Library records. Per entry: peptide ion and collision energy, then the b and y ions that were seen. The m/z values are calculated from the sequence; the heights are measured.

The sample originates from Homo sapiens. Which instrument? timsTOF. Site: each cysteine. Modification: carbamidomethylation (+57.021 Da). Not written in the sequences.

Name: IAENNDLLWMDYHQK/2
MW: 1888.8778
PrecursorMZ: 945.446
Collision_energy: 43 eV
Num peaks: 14
412.230 100 y3
542.257 56 b5
575.294 47 y4
657.284 60 b6
690.321 80 y5
770.368 32 b7
821.361 86 y6
883.452 69 b8
1007.440 37 y7
1069.531 47 b9
1120.524 34 y8
1315.599 43 b11
1348.635 85 y10
1462.678 41 y11

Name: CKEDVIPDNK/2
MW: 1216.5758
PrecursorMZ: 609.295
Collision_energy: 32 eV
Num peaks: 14
261.156 69 y2
289.133 37 b2
376.183 33 y3
418.175 30 b3
473.235 100 y4
533.202 48 b4
586.320 51 y5
632.271 29 b5
685.388 32 y6
745.355 40 b6
800.415 34 y7
929.457 43 y8
957.435 39 b8
1057.552 20 y9

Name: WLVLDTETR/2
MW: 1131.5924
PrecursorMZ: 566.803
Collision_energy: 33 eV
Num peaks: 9
276.167 14 y2
300.171 31 b2
399.239 21 b3
506.257 47 y4
621.284 24 y5
734.368 24 y6
833.436 100 y7
857.440 23 b7
946.520 19 y8

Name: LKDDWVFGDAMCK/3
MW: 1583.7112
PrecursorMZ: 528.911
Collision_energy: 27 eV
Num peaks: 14
307.143 45 y2
414.673 77 y7(2+)
438.184 30 y3
472.240 55 b4
481.243 64 b8(2+)
509.221 42 y4
624.248 37 y5
658.320 100 b5
681.269 64 y6
736.321 51 y12(2+)
757.388 74 b6
828.338 52 y7
904.456 19 b7
927.406 36 y8